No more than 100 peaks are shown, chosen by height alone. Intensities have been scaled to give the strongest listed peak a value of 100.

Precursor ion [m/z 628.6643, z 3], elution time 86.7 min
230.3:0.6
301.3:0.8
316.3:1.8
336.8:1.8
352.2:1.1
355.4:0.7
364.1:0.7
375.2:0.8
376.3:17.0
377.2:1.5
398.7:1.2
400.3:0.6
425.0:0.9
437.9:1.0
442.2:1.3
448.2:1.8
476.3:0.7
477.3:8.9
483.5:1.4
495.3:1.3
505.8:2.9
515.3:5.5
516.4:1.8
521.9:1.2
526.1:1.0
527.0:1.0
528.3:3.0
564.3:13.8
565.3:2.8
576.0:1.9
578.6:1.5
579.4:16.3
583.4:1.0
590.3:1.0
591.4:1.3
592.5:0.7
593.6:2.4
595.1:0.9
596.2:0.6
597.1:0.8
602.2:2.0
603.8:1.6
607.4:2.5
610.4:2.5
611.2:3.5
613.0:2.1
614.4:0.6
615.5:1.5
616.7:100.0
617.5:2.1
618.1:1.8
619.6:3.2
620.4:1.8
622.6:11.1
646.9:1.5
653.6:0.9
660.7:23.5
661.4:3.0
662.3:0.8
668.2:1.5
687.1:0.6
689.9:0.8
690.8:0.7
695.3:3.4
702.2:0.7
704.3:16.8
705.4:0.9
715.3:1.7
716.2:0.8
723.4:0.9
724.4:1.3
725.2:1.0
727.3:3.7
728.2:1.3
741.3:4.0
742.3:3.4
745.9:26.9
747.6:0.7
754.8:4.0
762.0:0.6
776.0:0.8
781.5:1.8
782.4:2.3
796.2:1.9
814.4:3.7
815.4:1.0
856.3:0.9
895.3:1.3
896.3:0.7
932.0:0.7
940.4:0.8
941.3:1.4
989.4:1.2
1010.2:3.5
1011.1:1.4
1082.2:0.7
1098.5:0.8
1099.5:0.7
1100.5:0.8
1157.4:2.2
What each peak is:
ion	m/z
y1	376.3
y1 M+1	377.2
y2	477.3
b7++	505.8
y3	564.3
y3 M+1	565.3
b8++	579.4
precursor-H2O+++	622.6
b9++	660.7
b10-H2O++	695.3
b10++	704.3
y4	727.3
y4 M+1	728.2
b11-H2O++	745.9
b11++	754.8
b7	1010.2
b7 M+1	1011.1
b8	1157.4
Assignment: [TMT6plex]-STTNYVDFYSTK[TMT6plex], 99%
PTMs: a TMT 6/10/11-plex tag on the N-terminus and a TMT 6/10/11-plex tag on K12
Molecular formula: C80[13C]8H132N16[15N]2O27
Calculated mass: 1882.9718 Da
Precursor mass error: -0.4 ppm
Explained intensity: 43%
Cleavages seen: 5 of 11
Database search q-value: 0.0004
Taxon: Mus musculus

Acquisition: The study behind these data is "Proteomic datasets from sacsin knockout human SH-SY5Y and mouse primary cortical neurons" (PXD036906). The sample was obtained from Mus musculus. The proteins had been digested by trypsin. Fragmentation = CID. Fragments were measured at unit resolution, so match them within 0.5 m/z.